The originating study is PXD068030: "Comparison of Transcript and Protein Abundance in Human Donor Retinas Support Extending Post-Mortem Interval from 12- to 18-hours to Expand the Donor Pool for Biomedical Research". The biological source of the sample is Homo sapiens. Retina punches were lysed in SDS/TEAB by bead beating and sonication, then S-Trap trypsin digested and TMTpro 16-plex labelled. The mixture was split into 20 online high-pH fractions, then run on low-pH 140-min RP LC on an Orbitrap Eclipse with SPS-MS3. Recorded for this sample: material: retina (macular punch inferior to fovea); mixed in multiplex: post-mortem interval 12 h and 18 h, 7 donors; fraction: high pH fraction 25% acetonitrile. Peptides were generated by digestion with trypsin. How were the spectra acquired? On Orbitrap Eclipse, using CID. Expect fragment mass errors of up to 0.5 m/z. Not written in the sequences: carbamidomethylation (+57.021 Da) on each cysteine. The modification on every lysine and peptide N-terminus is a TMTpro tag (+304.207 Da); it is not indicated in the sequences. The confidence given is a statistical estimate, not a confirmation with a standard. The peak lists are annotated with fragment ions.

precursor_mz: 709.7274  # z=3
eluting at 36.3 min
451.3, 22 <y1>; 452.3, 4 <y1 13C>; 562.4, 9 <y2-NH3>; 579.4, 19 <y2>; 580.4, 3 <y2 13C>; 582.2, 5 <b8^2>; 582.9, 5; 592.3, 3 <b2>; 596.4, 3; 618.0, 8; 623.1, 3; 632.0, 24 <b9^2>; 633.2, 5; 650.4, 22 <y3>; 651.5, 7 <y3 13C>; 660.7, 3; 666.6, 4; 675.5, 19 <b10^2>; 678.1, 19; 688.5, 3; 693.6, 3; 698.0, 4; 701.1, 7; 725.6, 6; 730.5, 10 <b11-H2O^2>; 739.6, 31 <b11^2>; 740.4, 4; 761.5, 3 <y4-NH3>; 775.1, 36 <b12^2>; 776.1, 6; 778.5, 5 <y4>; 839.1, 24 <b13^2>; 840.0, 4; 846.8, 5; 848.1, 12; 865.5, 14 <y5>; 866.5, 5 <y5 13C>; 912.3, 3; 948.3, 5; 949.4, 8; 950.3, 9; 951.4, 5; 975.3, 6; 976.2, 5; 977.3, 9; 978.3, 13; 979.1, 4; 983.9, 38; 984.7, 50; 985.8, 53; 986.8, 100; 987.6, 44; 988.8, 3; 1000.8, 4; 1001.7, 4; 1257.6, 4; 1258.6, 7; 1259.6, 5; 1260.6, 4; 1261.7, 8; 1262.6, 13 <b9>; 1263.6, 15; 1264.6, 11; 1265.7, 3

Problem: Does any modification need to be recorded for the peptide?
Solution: None to report.

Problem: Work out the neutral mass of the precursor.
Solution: Neutral mass: 2126.160 Da; formula: (m/z − 1.00728) × 3.

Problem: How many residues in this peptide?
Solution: 14 amino acid residues.

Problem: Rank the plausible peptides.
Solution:
#1 MRPGVACSVSQAQK | 99%

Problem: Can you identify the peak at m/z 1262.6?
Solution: Assignment for m/z 1262.6: b9, i.e. the first 9 residues (MRPGVACSV), charge 1+.

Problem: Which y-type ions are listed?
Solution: y1, y2, y3, y4 and y5.